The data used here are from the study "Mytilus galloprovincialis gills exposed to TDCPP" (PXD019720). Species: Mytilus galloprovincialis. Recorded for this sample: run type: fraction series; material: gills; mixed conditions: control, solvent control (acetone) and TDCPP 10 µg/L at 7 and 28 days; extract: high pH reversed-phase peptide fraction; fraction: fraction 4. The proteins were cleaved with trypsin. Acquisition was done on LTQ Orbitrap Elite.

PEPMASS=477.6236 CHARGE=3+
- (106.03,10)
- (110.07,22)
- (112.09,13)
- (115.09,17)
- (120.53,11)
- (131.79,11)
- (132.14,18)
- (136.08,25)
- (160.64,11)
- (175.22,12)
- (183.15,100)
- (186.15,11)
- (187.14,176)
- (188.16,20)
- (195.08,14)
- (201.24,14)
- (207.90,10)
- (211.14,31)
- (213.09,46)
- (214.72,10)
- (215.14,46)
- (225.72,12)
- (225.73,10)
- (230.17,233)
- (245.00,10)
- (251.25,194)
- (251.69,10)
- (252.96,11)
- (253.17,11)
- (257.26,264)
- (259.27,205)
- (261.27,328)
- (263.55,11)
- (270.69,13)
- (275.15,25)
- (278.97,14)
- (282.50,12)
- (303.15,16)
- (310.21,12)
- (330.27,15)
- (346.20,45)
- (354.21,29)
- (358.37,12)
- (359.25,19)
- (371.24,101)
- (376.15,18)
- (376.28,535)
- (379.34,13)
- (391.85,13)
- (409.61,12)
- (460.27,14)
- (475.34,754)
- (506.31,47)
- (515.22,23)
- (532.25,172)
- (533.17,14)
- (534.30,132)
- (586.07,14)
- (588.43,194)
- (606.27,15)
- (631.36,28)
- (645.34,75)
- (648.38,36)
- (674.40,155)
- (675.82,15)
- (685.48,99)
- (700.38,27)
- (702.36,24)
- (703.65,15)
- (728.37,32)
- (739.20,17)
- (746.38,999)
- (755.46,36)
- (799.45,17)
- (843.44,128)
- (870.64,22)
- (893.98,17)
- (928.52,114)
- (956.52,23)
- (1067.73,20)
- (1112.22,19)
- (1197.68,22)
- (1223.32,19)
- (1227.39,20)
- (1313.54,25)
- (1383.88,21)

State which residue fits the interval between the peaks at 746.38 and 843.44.
A residue mass of 97.05, that of proline (P), matches the observed gap of 97.06.

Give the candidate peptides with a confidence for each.
* TIRYPDPLVK(tmt) (confidence 99%)

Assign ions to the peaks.
112.09 (immonium R-NH3), 136.08 (immonium Y), 183.15 (internal-PL-CO), 187.14 (a2), 211.14 (internal-PL), 213.09 (internal-PD), 215.14 (b2), 230.17 (intact tag), 310.21 (internal-PLV), 354.21 (b3-NH3), 359.25 (y1-NH3), 371.24 (b3), 376.15 (internal-YPD), 376.28 (y1), 475.34 (y2), 506.31 (a4), 532.25 (internal-RYPD), 534.30 (b4), 588.43 (y3), 631.36 (b5), 685.48 (y4), 728.37 (b6-H2O), 746.38 (b6), 843.44 (b7), 928.52 (a8), 956.52 (b8)

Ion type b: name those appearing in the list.
b2, b3, b4, b5, b6, b7 and b8.

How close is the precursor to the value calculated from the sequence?
The calculated m/z is 477.6238, so the error is -0.4 ppm.

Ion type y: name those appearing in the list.
y1, y2, y3 and y4.

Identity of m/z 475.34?
The ion at m/z 475.34 is y2, corresponding to the last 2 residues (VK), charge 1+.